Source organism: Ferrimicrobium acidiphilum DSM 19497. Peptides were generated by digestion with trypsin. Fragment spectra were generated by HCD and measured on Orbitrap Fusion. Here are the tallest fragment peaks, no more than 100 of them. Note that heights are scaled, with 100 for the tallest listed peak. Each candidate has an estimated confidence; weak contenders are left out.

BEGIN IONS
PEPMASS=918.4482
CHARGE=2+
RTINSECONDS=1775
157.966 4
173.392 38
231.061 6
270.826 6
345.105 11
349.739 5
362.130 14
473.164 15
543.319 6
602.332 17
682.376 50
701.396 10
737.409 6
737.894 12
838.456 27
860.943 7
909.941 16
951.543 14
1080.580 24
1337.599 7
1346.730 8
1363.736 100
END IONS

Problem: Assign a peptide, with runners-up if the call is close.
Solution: DDNQPSVEIHVLQGER 99%

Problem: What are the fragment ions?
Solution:
b2	231.061
b3	345.105
b4	473.164
y5	602.332
y12(2+)	682.376
y6	701.396
y13-NH3(2+)	737.894
y7	838.456
y15(2+)	860.943
parent-NH3(2+)	909.941
y8	951.543
y9	1080.580
y12-NH3	1346.730
y12	1363.736

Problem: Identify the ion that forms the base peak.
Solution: The peak at m/z 1363.736 is assigned to y12, which represents the last 12 residues (PSVEIHVLQGER), charge 1+.

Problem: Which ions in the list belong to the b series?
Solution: b2, b3 and b4.

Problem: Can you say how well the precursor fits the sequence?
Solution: The theoretical value, m/z 918.4478, yields a relative error of +0.5 ppm.